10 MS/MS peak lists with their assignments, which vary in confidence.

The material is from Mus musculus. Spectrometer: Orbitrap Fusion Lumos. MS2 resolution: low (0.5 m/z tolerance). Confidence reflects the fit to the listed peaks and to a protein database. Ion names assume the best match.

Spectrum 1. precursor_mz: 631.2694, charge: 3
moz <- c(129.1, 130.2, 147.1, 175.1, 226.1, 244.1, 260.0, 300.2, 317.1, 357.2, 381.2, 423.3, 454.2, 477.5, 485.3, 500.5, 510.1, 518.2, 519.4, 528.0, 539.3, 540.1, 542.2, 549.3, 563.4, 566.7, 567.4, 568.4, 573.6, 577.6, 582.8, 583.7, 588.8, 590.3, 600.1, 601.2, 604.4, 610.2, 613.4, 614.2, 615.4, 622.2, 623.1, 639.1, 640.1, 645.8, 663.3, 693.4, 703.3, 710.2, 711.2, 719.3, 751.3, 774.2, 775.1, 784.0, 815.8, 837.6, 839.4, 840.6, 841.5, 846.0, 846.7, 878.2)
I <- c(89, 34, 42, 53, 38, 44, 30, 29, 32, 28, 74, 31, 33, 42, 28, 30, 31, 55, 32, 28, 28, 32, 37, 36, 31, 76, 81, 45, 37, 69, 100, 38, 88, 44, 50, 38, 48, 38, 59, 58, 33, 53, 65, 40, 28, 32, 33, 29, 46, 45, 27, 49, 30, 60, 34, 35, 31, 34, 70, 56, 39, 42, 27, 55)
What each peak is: 147.1 y1+ | 260.0 y4++ | 381.2 y3+ | 518.2 y4+ | 566.7 y10++ | 663.3 b5+ | 693.4 y12++ | 703.3 y6+ | 751.3 y13++ | 774.2 y7+ | 775.1 y7+ isotope | 815.8 y14++
Likeliest peptide: M[Oxidation]DEDRPQETAGQHSM[Oxidation]K (confident)
Modified residues: oxidation on M1 and oxidation on M15
Backbone bonds with an ion: 10 of 15
Neutral mass: 1890.786 Da

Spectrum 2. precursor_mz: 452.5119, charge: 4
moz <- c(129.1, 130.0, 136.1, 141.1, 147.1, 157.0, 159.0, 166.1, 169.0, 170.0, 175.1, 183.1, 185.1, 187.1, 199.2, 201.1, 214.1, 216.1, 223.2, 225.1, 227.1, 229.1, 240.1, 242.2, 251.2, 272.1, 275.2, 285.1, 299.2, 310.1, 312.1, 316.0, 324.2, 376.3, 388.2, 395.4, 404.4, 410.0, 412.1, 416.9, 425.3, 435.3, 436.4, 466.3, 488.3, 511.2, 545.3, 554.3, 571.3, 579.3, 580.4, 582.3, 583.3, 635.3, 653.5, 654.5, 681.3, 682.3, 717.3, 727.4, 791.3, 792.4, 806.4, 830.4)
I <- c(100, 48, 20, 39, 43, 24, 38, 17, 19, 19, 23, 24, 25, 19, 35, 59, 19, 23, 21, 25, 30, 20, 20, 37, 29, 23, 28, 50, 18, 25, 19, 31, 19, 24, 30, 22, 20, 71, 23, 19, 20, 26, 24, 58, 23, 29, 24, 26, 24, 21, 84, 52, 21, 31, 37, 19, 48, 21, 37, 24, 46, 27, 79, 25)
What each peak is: 129.1 a1+ or y1-H2O+ | 147.1 y1+ | 251.2 y4++ | 275.2 y2+ | 285.1 b2+ | 388.2 y3+ | 410.0 b7++ | 466.3 b8++ | 511.2 b4+ | 554.3 a5+ or b14+++ | 571.3 b10-H2O++ | 580.4 b10++ | 582.3 b5+ | 583.3 b5+ isotope | 681.3 b6+ | 682.3 b6+ isotope
Likeliest peptide: RQPEAVHLLDM[Oxidation]ILKK (confident)
Modified residues: oxidation on M11
Backbone bonds with an ion: 11 of 14
Neutral mass: 1806.018 Da

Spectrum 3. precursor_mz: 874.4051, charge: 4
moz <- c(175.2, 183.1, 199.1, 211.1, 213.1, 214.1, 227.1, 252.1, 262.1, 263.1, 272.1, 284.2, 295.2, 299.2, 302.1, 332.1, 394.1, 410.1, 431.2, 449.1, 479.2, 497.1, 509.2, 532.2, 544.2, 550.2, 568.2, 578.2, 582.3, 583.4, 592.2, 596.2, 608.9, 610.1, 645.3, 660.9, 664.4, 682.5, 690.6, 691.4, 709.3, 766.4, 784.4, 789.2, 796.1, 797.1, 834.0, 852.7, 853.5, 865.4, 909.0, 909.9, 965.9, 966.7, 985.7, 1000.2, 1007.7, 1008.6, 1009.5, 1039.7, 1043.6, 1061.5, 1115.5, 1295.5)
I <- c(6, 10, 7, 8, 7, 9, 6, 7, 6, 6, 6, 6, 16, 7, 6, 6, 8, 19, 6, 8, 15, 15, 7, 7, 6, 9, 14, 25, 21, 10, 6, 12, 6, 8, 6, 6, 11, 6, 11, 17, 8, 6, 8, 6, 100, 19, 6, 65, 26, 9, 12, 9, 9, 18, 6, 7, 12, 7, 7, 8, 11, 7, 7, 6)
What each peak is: 175.2 y1+ | 252.1 b2+ | 272.1 y2+ | 295.2 a3+ | 394.1 b4+ | 509.2 b5+ | 582.3 y4+ | 583.4 y4+ isotope | 592.2 b6-H2O+ | 608.9 b12++ | 610.1 b6+ | 766.4 b8-H2O+ | 784.4 b8+ | 796.1 y13++ | 852.7 y14++ | 909.0 y15++ | 1000.2 b10+ | 1039.7 y17++ | 1115.5 b11+
Likeliest peptide: HNAADTSSSEDTEAM[Oxidation]NIIPIPEGFRPDFYPR picked at isotope +1 (probable); else HNAADTSSSEDTEAM[Oxidation]N[Deamidated]IIPIPEGFRPDFYPR (unlikely)
Modified residues: oxidation on M15
Backbone bonds with an ion: 15 of 30
Neutral mass: 3493.591 Da (M+1 peak)

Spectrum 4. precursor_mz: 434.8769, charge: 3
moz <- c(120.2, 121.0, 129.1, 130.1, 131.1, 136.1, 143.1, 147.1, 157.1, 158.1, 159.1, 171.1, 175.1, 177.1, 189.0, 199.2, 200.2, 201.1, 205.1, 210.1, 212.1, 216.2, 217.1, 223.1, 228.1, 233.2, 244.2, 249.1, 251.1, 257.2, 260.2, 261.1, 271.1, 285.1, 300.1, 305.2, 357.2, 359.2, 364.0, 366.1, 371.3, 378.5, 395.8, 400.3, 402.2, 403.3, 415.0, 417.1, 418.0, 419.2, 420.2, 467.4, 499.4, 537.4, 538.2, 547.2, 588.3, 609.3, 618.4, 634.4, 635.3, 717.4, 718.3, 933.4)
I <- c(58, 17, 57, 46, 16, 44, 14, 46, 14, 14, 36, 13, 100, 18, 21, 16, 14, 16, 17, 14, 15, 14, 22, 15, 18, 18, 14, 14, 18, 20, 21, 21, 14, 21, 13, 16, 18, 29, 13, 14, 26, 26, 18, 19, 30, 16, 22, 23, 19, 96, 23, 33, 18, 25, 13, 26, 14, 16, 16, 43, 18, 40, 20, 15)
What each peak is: 120.2 imm. F | 157.1 y1-H2O+ | 175.1 y1+ | 177.1 a2+ | 205.1 b2+ | 305.2 y2-NH3+ | 419.2 y3+ | 420.2 y3+ isotope | 499.4 y8++ | 547.2 y4+ | 634.4 y5+ | 635.3 y5+ isotope
Likeliest peptide: FGTSEM[Oxidation]SKPFR (confident)
Modified residues: oxidation on M6
Backbone bonds with an ion: 6 of 10
Neutral mass: 1301.609 Da

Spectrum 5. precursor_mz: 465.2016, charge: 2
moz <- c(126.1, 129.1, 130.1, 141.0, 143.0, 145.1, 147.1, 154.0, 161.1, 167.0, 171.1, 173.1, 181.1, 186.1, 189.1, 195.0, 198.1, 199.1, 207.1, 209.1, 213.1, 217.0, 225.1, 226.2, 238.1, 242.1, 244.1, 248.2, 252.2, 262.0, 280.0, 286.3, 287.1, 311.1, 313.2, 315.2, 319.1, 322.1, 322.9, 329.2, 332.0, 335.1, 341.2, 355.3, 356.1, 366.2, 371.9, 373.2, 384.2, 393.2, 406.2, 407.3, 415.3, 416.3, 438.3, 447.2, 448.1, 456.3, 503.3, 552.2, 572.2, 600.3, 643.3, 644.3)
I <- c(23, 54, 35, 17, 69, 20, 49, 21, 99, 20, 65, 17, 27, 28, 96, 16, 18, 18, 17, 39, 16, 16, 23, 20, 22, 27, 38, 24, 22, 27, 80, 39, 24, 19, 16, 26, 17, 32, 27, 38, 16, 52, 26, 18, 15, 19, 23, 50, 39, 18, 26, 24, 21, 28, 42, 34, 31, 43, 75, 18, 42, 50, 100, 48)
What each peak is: 143.0 a1+ | 171.1 y1-H2O+ | 189.1 y1+ | 242.1 y2-H2O+ | 311.1 b3-H2O+ | 329.2 b3+ | 456.3 prec-H2O++ | 503.3 y5-H3PO4+ | 572.2 b6-H3PO4+ | 643.3 b7-H3PO4+ | 644.3 b7-H3PO4+ isotope
Likeliest peptide: K[Acetyl]SASS[Phospho]SAK[Acetyl] (possible); else K[Acetyl]SAS[Phospho]SSAK[Acetyl] (unlikely); else K[Acetyl]SASSS[Phospho]AK[Acetyl] (unlikely); else [Acetyl]-KSASSS[Phospho]AK[Acetyl] (unlikely)
Neutral mass: 928.389 Da

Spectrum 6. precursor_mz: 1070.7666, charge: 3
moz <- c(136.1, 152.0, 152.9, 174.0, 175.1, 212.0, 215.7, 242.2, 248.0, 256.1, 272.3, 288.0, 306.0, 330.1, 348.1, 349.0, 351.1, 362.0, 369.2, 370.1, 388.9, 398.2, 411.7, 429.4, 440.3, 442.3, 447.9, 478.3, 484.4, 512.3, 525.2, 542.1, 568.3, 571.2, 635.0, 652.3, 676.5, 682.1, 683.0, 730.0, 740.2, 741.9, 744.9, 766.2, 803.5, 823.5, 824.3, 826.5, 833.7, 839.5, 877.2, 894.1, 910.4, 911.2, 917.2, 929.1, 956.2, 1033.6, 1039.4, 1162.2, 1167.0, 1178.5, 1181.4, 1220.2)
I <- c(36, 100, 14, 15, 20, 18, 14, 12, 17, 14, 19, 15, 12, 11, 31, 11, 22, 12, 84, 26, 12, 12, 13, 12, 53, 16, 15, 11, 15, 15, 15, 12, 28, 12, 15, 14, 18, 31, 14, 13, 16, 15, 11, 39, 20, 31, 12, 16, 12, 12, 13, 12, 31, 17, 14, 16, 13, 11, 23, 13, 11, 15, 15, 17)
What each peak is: none made
Likeliest peptide: unassigned
Neutral mass: 3209.278 Da

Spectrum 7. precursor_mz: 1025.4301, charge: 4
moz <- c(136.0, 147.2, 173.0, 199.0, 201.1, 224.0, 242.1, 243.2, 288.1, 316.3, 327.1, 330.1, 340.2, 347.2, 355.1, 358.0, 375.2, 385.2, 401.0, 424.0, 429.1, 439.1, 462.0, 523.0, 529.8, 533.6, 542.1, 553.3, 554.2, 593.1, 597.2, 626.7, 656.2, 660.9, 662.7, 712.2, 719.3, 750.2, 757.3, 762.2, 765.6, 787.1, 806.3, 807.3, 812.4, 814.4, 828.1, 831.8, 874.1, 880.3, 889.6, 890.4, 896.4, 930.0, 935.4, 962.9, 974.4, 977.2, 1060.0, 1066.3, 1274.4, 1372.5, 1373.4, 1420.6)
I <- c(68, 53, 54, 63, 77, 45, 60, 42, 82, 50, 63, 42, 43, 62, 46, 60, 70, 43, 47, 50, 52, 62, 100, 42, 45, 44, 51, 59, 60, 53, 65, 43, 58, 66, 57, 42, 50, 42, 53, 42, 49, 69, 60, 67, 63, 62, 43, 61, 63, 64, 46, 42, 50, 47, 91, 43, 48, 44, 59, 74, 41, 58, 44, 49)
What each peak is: none made
Likeliest peptide: no reliable match
Neutral mass: 4097.691 Da

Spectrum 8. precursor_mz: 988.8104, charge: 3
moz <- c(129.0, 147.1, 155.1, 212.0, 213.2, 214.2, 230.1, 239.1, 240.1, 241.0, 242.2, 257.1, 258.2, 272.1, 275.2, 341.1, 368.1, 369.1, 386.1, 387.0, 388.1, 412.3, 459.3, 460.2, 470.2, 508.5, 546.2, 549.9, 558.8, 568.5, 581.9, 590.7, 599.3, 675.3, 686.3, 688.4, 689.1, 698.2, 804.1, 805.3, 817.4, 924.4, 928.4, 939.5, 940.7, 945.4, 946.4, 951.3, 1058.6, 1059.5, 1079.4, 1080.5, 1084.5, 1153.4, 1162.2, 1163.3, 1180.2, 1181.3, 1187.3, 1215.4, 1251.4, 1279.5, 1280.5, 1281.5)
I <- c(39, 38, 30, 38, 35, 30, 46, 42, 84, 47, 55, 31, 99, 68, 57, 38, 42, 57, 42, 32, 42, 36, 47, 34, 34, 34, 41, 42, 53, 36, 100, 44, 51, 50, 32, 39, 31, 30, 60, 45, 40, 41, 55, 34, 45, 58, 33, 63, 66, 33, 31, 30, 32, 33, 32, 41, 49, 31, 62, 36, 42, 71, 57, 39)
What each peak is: 129.0 a1+ or y1-H2O+ | 147.1 y1+ | 257.1 y2-H2O+ | 275.2 y2+ | 388.1 y3+ | 459.3 y4+ | 546.2 b4+ | 590.7 b9++ | 675.3 b5+ | 688.4 y6+ | 817.4 y7+ | 945.4 y8+ | 946.4 y8+ isotope | 951.3 b7+ | 1058.6 y9+ | 1059.5 y9+ isotope | 1079.4 b8+ | 1279.5 b10+ | 1280.5 b10+ isotope
Likeliest peptide: RMEEEEM[Oxidation]QTVQQEQILQETQALQK picked at isotope +1 (confident)
Modified residues: oxidation on M7
Backbone bonds with an ion: 14 of 23
Neutral mass: 2963.409 Da (M+1 peak)

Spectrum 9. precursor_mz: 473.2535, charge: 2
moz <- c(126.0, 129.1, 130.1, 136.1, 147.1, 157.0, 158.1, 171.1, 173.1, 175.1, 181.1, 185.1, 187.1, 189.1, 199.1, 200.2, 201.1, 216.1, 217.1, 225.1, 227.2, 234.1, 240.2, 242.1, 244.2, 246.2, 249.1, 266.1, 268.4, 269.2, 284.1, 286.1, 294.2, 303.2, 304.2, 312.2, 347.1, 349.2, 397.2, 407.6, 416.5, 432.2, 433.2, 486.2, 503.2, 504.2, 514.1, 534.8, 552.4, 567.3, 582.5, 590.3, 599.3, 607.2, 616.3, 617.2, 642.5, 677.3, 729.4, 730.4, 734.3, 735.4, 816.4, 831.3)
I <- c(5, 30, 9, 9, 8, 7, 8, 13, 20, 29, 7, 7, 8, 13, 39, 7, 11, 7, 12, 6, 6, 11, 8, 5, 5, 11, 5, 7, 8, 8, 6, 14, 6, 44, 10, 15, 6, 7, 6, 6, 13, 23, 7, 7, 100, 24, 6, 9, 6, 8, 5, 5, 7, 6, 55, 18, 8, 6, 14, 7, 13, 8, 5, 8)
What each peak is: none made
Likeliest peptide: no peptide assigned
Neutral mass: 944.492 Da

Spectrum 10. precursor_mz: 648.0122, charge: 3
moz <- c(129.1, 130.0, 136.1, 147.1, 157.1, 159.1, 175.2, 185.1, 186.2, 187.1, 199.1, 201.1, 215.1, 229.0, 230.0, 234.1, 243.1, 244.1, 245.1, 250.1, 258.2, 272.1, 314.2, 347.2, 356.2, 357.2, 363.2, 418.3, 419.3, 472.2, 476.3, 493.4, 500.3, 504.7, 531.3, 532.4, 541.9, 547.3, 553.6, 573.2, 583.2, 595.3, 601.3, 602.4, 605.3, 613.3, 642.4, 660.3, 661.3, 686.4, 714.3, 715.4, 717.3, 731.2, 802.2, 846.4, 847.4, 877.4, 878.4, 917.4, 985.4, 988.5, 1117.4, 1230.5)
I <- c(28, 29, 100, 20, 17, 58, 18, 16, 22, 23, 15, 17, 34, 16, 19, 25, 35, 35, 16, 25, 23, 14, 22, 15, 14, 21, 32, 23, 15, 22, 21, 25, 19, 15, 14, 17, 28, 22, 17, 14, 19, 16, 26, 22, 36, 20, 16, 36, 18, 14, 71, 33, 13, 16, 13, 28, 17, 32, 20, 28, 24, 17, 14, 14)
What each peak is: 129.1 b3++ or y1-H2O+ | 130.0 y1-NH3+ | 136.1 imm. Y | 147.1 y1+ | 159.1 imm. W | 186.2 b2+ | 234.1 y2+ | 347.2 y3+ | 356.2 b4+ | 418.3 y4+ | 547.3 y5+ | 583.2 b7-H2O+ | 601.3 b7+ | 605.3 y10-H2O++ | 660.3 y6+ | 661.3 y6+ isotope | 686.4 a8+ | 714.3 b8+ | 715.4 b8+ isotope | 846.4 y7+ | 847.4 y7+ isotope | 877.4 b9+ | 917.4 y8+
Likeliest peptide: KGAVSSALYM[Oxidation]AWLEALSK picked at isotope +1 (confident)
Modified residues: oxidation on M10
Backbone bonds with an ion: 13 of 17
Neutral mass: 1941.015 Da (M+1 peak)